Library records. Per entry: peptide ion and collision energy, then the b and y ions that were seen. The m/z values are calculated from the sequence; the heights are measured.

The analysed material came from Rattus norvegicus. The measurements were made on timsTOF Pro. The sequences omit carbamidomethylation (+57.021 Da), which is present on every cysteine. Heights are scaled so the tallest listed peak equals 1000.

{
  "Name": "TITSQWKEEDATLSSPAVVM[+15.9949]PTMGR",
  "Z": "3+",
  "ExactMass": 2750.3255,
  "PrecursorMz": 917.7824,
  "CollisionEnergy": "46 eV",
  "mz_array": [363.181, 531.277, 537.775, 561.281, 581.291, 609.786, 645.304, 695.828, 708.317, 717.357, 807.385, 839.402, 887.928, 906.454, 923.447, 974.494, 977.491, 1074.543, 1103.537, 1161.575, 1195.083, 1218.564, 1248.608, 1269.104, 1289.601, 1390.649, 1503.733],
  "intensity_array": [448, 597, 1000, 604, 343, 604, 664, 776, 612, 388, 403, 821, 455, 172, 754, 239, 403, 239, 396, 284, 425, 664, 351, 291, 485, 545, 164],
  "assignment": ["y3", "b5", "y10^2", "y5", "y11^2", "b10^2", "b11^2", "b12^2", "y6", "b6", "y7", "b15^2", "b16^2", "y8", "b17^2", "b8", "y9", "y10", "b9", "y11", "b22^2", "b10", "y12", "y23^2", "b11", "b12", "b13"]
}

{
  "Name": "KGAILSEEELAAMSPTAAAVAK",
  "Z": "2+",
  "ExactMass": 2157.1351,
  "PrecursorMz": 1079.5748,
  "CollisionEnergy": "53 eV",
  "mz_array": [317.218, 370.245, 388.255, 483.329, 530.330, 631.377, 728.430, 815.462, 828.446, 946.503, 957.489, 1017.540, 1070.573, 1088.577, 1141.610, 1330.703, 1430.720],
  "intensity_array": [616, 674, 756, 1000, 453, 395, 105, 500, 233, 372, 244, 582, 640, 221, 128, 221, 628],
  "assignment": ["y3", "b4", "y4", "b5", "y6", "y7", "y8", "y9", "b8", "y10", "b9", "y11", "b10", "y12", "b11", "y14", "b14"]
}

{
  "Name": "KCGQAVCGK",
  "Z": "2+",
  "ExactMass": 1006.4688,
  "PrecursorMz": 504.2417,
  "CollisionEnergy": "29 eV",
  "mz_array": [364.165, 534.270, 545.250, 644.318, 719.350, 879.381],
  "intensity_array": [642, 642, 432, 531, 1000, 556],
  "assignment": ["y3", "y5", "b5", "b6", "y7", "y8"]
}

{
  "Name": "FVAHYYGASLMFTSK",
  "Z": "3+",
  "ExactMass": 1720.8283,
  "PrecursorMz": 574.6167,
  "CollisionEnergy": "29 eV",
  "mz_array": [471.242, 482.261, 613.301, 618.303, 702.834, 726.385, 738.353, 813.417, 838.388, 909.425, 996.457],
  "intensity_array": [112, 720, 486, 570, 1000, 467, 832, 327, 206, 290, 486],
  "assignment": ["y9^2", "y4", "y5", "b5", "y12^2", "y6", "y13^2", "y7", "b7", "b8", "b9"]
}

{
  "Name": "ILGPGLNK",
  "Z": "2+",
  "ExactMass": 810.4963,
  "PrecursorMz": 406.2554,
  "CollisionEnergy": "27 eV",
  "mz_array": [227.175, 261.156, 284.197, 374.240, 381.250, 431.261, 438.271, 528.314, 551.355, 585.336, 698.420],
  "intensity_array": [54, 135, 43, 46, 65, 75, 78, 275, 68, 1000, 299],
  "assignment": ["b2", "y2", "b3", "y3", "b4", "y4", "b5", "y5", "b6", "y6", "y7"]
}

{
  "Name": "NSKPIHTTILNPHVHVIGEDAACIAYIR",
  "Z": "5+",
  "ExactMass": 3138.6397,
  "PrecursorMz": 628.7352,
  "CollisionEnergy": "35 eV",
  "mz_array": [318.197, 440.238, 451.266, 522.303, 635.388, 658.870, 727.399, 778.421, 795.418, 866.455, 879.468, 894.997, 937.492, 1102.085, 1137.603, 1173.122],
  "intensity_array": [354, 677, 588, 1000, 519, 279, 715, 57, 532, 329, 348, 386, 335, 323, 785, 335],
  "assignment": ["y5^2", "b8^2", "y3", "y4", "y5", "b12^2", "b13^2", "b7", "y6", "y7", "b8", "b16^2", "y8", "b20^2", "b21^2", "b22^2"]
}

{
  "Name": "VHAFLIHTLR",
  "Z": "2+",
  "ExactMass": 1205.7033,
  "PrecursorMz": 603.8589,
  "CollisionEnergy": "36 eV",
  "mz_array": [237.135, 308.172, 526.310, 639.394, 681.408, 752.478, 899.546, 970.583],
  "intensity_array": [178, 384, 54, 492, 313, 238, 1000, 249],
  "assignment": ["b2", "b3", "y4", "y5", "b6", "y6", "y7", "y8"]
}

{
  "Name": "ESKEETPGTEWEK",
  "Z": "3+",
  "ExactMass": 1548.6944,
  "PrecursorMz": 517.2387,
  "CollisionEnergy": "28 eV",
  "mz_array": [423.703, 462.235, 474.219, 591.277, 603.262, 667.317, 692.325, 704.310, 749.346, 846.399, 959.432],
  "intensity_array": [473, 397, 616, 343, 445, 260, 68, 1000, 699, 199, 377],
  "assignment": ["y7^2", "y3", "b4", "y4", "b5", "y11^2", "y5", "b6", "y6", "y7", "b9"]
}

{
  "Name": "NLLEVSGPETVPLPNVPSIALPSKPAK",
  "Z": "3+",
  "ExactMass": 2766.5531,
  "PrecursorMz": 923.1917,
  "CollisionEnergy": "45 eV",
  "mz_array": [315.203, 341.218, 443.298, 470.261, 569.329, 627.382, 656.361, 740.466, 811.504, 1149.657, 1214.178, 1270.720],
  "intensity_array": [940, 837, 470, 1000, 359, 385, 325, 539, 410, 197, 778, 735],
  "assignment": ["y3", "b3", "y4", "b4", "b5", "y6", "b6", "y7", "y8", "y23^2", "y24^2", "y25^2"]
}

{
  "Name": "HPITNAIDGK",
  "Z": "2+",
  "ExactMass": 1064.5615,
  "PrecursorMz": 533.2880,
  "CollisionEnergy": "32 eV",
  "mz_array": [319.161, 432.245, 563.294, 617.325, 634.331, 718.373, 747.415, 831.457, 862.442, 928.510],
  "intensity_array": [522, 541, 1000, 324, 360, 81, 532, 721, 252, 81],
  "assignment": ["y3", "y4", "b5", "y6", "b6", "y7", "b7", "y8", "b8", "y9"]
}

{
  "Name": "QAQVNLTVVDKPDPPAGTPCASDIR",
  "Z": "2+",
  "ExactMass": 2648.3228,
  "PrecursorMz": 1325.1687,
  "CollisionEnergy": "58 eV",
  "mz_array": [818.383, 976.452, 1068.568, 1241.594, 1453.674, 1505.796, 1696.796],
  "intensity_array": [773, 167, 500, 424, 727, 1000, 803],
  "assignment": ["y7", "y9", "b10", "y12", "y14", "b14", "y16"]
}

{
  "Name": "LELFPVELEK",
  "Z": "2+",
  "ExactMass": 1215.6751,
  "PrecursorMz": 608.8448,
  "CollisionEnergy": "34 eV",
  "mz_array": [243.134, 356.218, 518.282, 617.350, 699.408, 714.403, 828.450, 861.472, 974.556, 1103.598],
  "intensity_array": [937, 524, 786, 437, 333, 1000, 333, 349, 428, 159],
  "assignment": ["b2", "b3", "y4", "y5", "b6", "y6", "b7", "y7", "y8", "y9"]
}